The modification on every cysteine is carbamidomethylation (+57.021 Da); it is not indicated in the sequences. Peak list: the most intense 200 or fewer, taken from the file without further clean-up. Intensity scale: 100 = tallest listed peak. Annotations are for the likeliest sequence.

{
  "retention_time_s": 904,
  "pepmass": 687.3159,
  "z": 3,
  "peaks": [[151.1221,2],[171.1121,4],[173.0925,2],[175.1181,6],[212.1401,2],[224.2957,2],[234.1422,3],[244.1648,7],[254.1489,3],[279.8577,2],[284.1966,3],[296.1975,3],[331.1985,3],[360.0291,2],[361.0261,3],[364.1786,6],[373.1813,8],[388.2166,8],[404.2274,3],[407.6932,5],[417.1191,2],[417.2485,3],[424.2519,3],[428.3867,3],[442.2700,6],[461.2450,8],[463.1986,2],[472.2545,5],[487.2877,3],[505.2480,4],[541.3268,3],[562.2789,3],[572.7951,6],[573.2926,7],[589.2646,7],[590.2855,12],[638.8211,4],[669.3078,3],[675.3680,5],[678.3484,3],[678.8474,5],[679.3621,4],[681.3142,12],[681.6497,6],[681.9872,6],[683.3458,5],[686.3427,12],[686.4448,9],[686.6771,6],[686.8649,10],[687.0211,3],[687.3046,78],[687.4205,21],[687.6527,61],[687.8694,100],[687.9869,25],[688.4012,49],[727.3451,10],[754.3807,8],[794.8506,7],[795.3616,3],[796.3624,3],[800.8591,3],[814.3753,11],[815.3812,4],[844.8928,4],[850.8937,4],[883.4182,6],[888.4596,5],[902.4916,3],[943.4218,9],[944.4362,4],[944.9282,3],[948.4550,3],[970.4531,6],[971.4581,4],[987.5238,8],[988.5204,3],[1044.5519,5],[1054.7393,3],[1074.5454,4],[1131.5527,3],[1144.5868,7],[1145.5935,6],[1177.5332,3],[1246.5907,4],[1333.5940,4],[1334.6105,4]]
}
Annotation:
175.1181	y1
461.2450	y5
590.2855	y6
727.3451	y7
364.1786	y7(2+)
814.3753	y8
407.6932	y8(2+)
943.4218	y9
1177.5332	y11
589.2646	y11(2+)
794.8506	y16(2+)
373.1813	b3
472.2545	b4
683.3458	b7
754.3807	b8
883.4182	b9
970.4531	b10
1333.5940	b13
681.3142	prec-H2O(3+)
254.1489	int. VPG
681.6497	prec-H2O(3+) isotope
681.9872	prec-H2O(3+) 2nd isotope
815.3812	y8 isotope
971.4581	b10 isotope
Top candidate: RTDVPGGAESFESHETGGAR (confidence 0.90)
PTMs: none
Monoisotopic mass: 2058.9355 Da
Explained intensity: 22%
Bonds covered: 12 of 19
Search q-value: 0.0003
Measured neutral mass: 2058.926 Da
Residues the ladder does not order: R1-D3, P5-G7, T16-A19

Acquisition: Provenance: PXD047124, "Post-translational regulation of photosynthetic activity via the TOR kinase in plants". The sample was sourced from Nicotiana benthamiana. Experimental condition: material: leaf; treatment: vehicle (DMSO). Enzyme: trypsin. Instrument = Q Exactive; fragmentation = HCD.